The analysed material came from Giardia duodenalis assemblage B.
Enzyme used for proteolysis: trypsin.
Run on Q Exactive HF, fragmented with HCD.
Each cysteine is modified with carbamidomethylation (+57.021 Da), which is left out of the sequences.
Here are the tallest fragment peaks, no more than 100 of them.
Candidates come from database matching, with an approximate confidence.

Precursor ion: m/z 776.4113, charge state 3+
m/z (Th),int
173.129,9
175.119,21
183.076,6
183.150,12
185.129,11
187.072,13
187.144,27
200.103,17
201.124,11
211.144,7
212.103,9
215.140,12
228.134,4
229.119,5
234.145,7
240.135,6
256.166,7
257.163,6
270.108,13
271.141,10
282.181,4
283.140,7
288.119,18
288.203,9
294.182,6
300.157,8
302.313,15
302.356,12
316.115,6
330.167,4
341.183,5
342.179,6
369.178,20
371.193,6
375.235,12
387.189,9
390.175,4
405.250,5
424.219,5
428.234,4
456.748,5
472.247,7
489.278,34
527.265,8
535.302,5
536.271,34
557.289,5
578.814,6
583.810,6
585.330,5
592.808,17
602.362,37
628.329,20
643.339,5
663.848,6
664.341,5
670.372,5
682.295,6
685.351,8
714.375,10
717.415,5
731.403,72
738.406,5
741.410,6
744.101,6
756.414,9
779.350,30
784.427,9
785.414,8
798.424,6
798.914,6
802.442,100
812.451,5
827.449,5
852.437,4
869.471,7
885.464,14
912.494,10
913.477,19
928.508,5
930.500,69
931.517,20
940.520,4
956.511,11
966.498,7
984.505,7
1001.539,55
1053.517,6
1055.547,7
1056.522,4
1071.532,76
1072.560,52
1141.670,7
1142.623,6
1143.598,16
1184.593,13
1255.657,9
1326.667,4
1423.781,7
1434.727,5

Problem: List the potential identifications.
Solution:
1. DATVQKLEADLAAAQAELNSLR (confident, 99%)

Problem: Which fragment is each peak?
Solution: 173.129 (TV-CO internal); 175.119 (y1); 185.129 (LA internal); 187.072 (b2); 200.103 (AQ internal); 201.124 (TV internal); 228.134 (VQ internal); 229.119 (DL internal); 256.166 (LAA internal); 257.163 (QK internal); 270.108 (b3-H2O); 271.141 (AAQ internal); 288.119 (b3); 288.203 (y2); 300.157 (ADL internal); 316.115 (EAD internal); 342.179 (AAAQ internal); 369.178 (b4-H2O); 371.193 (ADLA internal); 375.235 (y3); 387.189 (b4); 456.748 (y8-H2O 2+); 472.247 (y4-NH3); 489.278 (y4); 527.265 (b10-H2O 2+); 536.271 (b10 2+); 583.810 (b11-H2O 2+); 585.330 (y5-NH3); 592.808 (b11 2+); 602.362 (y5); 628.329 (b12 2+); 643.339 (b6); 663.848 (b13 2+); 714.375 (y6-NH3); 731.403 (y6); 738.406 (b7-H2O); 756.414 (b7); 784.427 (y7-H2O); 785.414 (y7-NH3); 798.914 (b16 2+); 802.442 (y7); 885.464 (b8); 912.494 (y8-H2O); 913.477 (y8-NH3); 928.508 (a9); 930.500 (y8); 956.511 (b9); 984.505 (y9-NH3); 1001.539 (y9); 1053.517 (b10-H2O); 1055.547 (y10-NH3); 1071.532 (b10); 1072.560 (y10); 1143.598 (y11); 1255.657 (b12)